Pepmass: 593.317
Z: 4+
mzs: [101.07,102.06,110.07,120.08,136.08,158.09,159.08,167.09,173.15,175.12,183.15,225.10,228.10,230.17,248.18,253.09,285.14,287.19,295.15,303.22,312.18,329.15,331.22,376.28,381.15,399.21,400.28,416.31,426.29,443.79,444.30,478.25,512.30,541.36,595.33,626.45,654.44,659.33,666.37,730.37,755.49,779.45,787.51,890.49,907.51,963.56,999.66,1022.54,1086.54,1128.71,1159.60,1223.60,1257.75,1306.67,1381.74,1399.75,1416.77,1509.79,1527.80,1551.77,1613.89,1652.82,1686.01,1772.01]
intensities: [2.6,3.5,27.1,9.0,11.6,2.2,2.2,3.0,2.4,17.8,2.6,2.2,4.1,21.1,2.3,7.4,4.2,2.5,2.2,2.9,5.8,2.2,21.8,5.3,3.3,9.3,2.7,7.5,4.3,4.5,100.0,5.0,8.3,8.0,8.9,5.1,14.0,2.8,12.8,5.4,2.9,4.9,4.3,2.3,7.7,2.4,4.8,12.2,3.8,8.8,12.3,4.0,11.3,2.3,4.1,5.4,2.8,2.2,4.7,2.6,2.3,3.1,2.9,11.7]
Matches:
1. (tmt)-TLPLTGSTFHDQIAM(ox)LSHR, probability 99%
PTMs: a TMT 6/10/11-plex tag on the N-terminus and oxidation on M15; Protein match: Double-stranded RNA-specific adenosine deaminase (ADAR, P55265); Residues: 832-850; Order not fixed by the main ion series: G6-F9
Peak annotations: b(2) (444.30); immonium H (110.07); b(1) (331.22); whole tag (230.17); y(1) (175.12); b(4) (654.44); y(6)-CH4SO (666.37); y(10)-CH4SO (1159.60); y(9)-CH4SO (1022.54); y(3) (399.21); immonium F (120.08); y(5)-CH4SO (595.33); y(4) (512.30); b(3) (541.36); y(8)-CH4SO (907.51); a(2) (416.31); int. HD (253.09); y(2) (312.18); y(6) (730.37); b(11) (1399.75); a(4) (626.45); y(7)-CH4SO (779.45); b(12) (1527.80); b(2)-H2O (426.29); int. FH (285.14); b(11)-H2O (1381.74); y(10) (1223.60); y(9) (1086.54); int. HDQ (381.15); y(15)-CH4SO (1652.82); b(5) (755.49); a(1) (303.22); y(5) (659.33); immonium Q (101.07); y(14)-CH4SO (1551.77); y(11)-CH4SO (1306.67); y(2)-NH3 (295.15); int. SH (225.10); y(1)-NH3 (158.09); int. TG (159.08); b(12)-H2O (1509.79)

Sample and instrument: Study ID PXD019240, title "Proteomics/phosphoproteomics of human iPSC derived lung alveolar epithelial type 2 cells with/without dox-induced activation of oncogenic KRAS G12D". The origin of the sample is Homo sapiens. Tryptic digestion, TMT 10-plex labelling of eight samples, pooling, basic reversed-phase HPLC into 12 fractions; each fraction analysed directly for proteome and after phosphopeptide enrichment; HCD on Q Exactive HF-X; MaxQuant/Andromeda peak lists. Recorded for this sample: strain: iPSC line with NKX2-1 GFP and SFTPC tdTomato reporters; material: iPSC-derived alveolar epithelial type 2 cells; genotype: doxycycline-inducible KRAS G12D in AAVS1; extract: whole proteome; tmt mix: doxycycline vs vehicle. Proteins were digested with trypsin. Measurements were performed with Q Exactive HF-X as the instrument. Note that fragments of known charge are reported as if singly charged.